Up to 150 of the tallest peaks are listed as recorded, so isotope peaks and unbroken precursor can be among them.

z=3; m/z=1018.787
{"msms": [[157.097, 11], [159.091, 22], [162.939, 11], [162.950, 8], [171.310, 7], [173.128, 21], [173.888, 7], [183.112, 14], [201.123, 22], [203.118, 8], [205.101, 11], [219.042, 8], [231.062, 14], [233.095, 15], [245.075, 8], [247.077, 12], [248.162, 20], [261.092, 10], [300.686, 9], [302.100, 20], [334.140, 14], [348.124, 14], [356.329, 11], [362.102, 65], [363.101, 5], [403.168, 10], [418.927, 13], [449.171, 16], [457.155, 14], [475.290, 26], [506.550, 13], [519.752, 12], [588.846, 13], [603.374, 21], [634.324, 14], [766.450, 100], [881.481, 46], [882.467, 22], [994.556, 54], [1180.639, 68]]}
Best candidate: VTMDDAFMESC[+57.0215]DEETLWLDYKNITK [0.90]
PTMs: carbamidomethylation on C11 | Matched intensity: 75% | Bonds covered: 8 of 24 | Order taken from the database: V1-T2, M3-L16, N22-I23, T24-K25
Peak assignments: 766.450 -> y6, 1180.639 -> y9, 362.102 -> int. MDD, 994.556 -> y8, 881.481 -> y7, 475.290 -> y4, 159.091 -> immonium W, 201.123 -> b2, 603.374 -> y5, 173.128 -> a2, 302.100 -> int. DDA, 248.162 -> y2, 449.171 -> int. DDAF, 233.095 -> int. TM, 183.112 -> b2-H2O, 348.124 -> int. TMD, 231.062 -> int. DD, 334.140 -> int. DAF, 247.077 -> int. MD, 205.101 -> int. TM-CO, 261.092 -> int. ME, 363.101 -> int. SC[+57.0215]D

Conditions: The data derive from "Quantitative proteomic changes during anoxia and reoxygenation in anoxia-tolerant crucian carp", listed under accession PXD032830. Tissue lysis, acetone precipitation, reduction and alkylation, trypsin digestion, ZipTip C18 cleanup; nano-LC on a 50 cm PepMap C18 column with a Q Exactive, data-dependent top-10 HCD, label-free quantification. Recorded for this sample: organism: Carassius carassius. Digestion enzyme: trypsin. The instrument was Q Exactive.